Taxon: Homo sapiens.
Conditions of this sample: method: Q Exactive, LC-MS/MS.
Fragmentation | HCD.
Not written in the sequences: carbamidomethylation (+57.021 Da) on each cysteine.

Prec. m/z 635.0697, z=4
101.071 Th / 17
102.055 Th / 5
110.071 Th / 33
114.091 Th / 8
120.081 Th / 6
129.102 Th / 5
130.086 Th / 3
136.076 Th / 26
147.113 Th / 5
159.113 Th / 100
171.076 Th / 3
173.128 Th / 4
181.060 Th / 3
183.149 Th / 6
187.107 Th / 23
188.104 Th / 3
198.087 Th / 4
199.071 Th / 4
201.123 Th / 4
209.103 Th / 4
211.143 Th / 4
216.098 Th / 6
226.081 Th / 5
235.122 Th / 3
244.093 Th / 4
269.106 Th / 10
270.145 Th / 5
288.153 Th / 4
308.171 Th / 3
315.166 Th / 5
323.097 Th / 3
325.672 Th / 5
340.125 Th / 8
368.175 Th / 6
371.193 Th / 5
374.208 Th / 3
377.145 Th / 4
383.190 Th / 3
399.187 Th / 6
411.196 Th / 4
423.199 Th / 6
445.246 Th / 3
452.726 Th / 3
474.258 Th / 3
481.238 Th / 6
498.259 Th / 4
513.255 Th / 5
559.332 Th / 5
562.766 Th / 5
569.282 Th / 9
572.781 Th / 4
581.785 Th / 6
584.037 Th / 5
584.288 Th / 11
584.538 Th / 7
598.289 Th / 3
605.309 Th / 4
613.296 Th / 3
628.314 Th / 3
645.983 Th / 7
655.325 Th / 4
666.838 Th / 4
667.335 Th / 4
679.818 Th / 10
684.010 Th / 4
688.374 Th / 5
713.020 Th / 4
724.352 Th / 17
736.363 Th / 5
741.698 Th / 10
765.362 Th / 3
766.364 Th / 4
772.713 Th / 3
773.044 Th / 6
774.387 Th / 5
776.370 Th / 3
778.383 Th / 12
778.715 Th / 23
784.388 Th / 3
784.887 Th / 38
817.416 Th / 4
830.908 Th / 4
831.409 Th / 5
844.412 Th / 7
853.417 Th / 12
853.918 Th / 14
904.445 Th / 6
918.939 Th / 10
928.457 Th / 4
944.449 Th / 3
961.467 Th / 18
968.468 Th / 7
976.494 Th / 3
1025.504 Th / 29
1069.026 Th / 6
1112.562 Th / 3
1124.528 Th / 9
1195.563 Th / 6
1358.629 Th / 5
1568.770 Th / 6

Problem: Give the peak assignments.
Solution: [(147.113, "y1 +K"), (559.332, "y4 +QRQ"), (688.374, "y5 +E"), (817.416, "y6 +E"), (904.445, "y7 +S"), (452.726, "y7++"), (961.467, "y8 +G"), (481.238, "y8++"), (1124.528, "y9 +Y"), (562.766, "y9++"), (1195.563, "y10 +A"), (598.289, "y10++"), (1358.629, "y11 +Y"), (679.818, "y11++"), (736.363, "y12++ +I"), (1568.770, "y13 +P"), (784.887, "y13++"), (853.417, "y14++ +H"), (569.282, "y14+++"), (918.939, "y15++ +M"), (968.468, "y16++ +V"), (645.983, "y16+++"), (741.698, "y19+++ +SSL"), (784.388, "y20+++ +Q"), (187.107, "b2 +SV"), (315.166, "b3 +Q"), (129.102, "y1-H2O"), (130.086, "y1-NH3"), (944.449, "y8-NH3"), (776.370, "y13-NH3++"), (844.412, "y14-H2O++"), (159.113, "a2"), (173.128, "int. SL-CO"), (183.149, "int. PI-CO"), (188.104, "int. QS-CO"), (198.087, "int. QS-H2O"), (201.123, "int. SL"), (211.143, "int. PI"), (216.098, "int. QS"), (269.106, "int. MH"), (270.145, "int. SSL-H2O"), (288.153, "int. SSL"), (368.175, "int. VMH"), (374.208, "int. PIY"), (445.246, "int. PIYA"), (101.071, "imm. Q"), (102.055, "imm. E"), (110.071, "imm. H"), (136.076, "imm. Y"), (853.918, "y14++ isotope")]

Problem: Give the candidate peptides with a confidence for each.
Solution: {"SVQSSLVMHPIYAYGSEEQRQK": "99%"}

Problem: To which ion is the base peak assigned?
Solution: The ion observed at m/z 159.113 is a2. It represents the first 2 residues (SV), charge 1+, minus CO.